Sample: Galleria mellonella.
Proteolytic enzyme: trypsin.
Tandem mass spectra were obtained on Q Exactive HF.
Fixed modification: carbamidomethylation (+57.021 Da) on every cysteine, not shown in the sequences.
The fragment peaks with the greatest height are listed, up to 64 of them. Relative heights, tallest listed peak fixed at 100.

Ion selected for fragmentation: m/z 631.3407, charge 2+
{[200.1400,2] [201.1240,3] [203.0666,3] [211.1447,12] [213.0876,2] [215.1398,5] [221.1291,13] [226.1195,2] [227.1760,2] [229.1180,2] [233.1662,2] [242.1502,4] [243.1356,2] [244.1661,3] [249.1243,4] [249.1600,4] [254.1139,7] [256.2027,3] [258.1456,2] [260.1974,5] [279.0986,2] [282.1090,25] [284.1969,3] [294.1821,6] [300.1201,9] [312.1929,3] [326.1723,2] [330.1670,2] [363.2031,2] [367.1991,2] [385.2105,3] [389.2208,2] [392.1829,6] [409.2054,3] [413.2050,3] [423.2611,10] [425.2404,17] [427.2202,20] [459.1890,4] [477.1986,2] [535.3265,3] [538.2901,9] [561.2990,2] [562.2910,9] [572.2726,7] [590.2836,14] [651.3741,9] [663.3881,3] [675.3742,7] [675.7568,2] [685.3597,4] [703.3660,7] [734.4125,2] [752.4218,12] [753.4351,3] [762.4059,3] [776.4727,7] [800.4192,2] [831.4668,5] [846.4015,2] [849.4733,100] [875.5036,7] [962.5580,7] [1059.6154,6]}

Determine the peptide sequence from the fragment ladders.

In neutral form, the 2+ precursor at m/z 631.3407 has a mass of 1260.667 Da.

Stepping through the y ions from the C-terminus, beginning from water plus a proton (19.018):
y2 260.1974: +241.1796 = maybe K + L/I; order not shown
y3 423.2611: +163.0637 = Y
y4 538.2901: +115.0290 = D
y5 651.3741: +113.0840 = L/I
y6 752.4218: +101.0477 = T
y7 849.4733: +97.0515 = P
y8 962.5580: +113.0847 = L/I
y9 1059.6154: +97.0574 = P
Delta mass, final y ion to intact peptide (MH+): 202.06 = maybe A + M, or D + S; order not shown

Take a proton (1.007) as the start and read the b series from the N-terminus:
b2 203.0666: +202.0593 = maybe A + M, or D + S; order not shown
b3 300.1201: +97.0535 = P
b4 413.2050: +113.0849 = L/I

So far the sequence reads [202.0593]PLPTLDY[241.1796], with masses in place of the unread parts. L = Leu or Ile.

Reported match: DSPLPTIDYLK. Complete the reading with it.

202.0593 = DS (calculated 202.059)
241.1796 = LK (calculated 241.179)
Whole peptide: calculated 1260.660 Da, measured 1260.667.

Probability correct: 0.99
Assignments:
m/z 201.12: ID-CO internal
m/z 203.07: b2+
m/z 211.14: PL internal
m/z 215.14: TI internal
m/z 229.12: ID internal
m/z 260.20: y2+
m/z 279.10: DY internal
m/z 282.11: b3-H2O+
m/z 294.18: LPT-H2O internal
m/z 300.12: b3+
m/z 312.19: LPT internal
m/z 330.17: TID internal
m/z 385.21: a4+
m/z 392.18: IDY internal
m/z 413.21: b4+
m/z 423.26: y3+
m/z 425.24: y7++
m/z 427.22: PTID internal
m/z 538.29: y4+
m/z 590.28: PTIDY internal
m/z 651.37: y5+
m/z 703.37: PTIDYL internal
m/z 734.41: y6-H2O+
m/z 752.42: y6+
m/z 831.47: y7-H2O+
m/z 849.47: y7+
m/z 962.56: y8+
m/z 1059.62: y9+